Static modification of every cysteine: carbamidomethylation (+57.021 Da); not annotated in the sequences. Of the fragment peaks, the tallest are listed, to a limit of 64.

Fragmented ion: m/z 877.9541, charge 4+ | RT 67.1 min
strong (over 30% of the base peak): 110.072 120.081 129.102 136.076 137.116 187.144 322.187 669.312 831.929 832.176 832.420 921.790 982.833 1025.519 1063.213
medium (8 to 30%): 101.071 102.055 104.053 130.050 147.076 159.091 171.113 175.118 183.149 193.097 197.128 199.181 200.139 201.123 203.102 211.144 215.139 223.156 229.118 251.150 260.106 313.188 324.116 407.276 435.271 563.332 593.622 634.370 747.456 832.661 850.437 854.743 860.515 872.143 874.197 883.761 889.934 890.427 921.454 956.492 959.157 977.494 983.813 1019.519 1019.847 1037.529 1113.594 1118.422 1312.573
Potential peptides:
- LAHIQALISGIEAQLGDVRADSERQNQEYQR [0.90]
Mods: none
Theoretical neutral mass: 3507.7819 Da
Error: +1.5 ppm
Explained intensity: 58%
Protein match: Keratin, type I cytoskeletal 19 (KRT19, P08727)
Position in protein: 335-365
Observed mass: 3507.787 Da
Stretches of unproven order: L1-A2, G10-D17, V18-D21, S22-Q30
Annotated peaks: 175.118 -> y1, 669.312 -> y10²⁺, 889.934 -> y14²⁺, 593.622 -> y14³⁺, 854.743 -> y22³⁺, 883.761 -> y23³⁺, 921.454 -> y24³⁺, 959.157 -> y25³⁺, 982.833 -> y26³⁺, 1025.519 -> y27³⁺, 1063.213 -> y28³⁺, 831.929 -> y29⁴⁺, 322.187 -> b3, 435.271 -> b4, 563.332 -> b5, 634.370 -> b6, 747.456 -> b7, 407.276 -> a4, 313.188 -> int IQA, 101.071 -> Q immonium, 102.055 -> E immonium, 110.072 -> H immonium, 136.076 -> Y immonium, 832.176 -> y29⁴⁺+i, 832.420 -> y29⁴⁺+2i, 890.427 -> y14²⁺+i, 921.790 -> y24³⁺+i

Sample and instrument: The sample was taken from Homo sapiens. Experimental condition: strain: MCF-7; material: cell lysate; method: SILAC, Q Exactive; silac pair: MCF-7 vs MCF-7 control. Fragmentation method: HCD.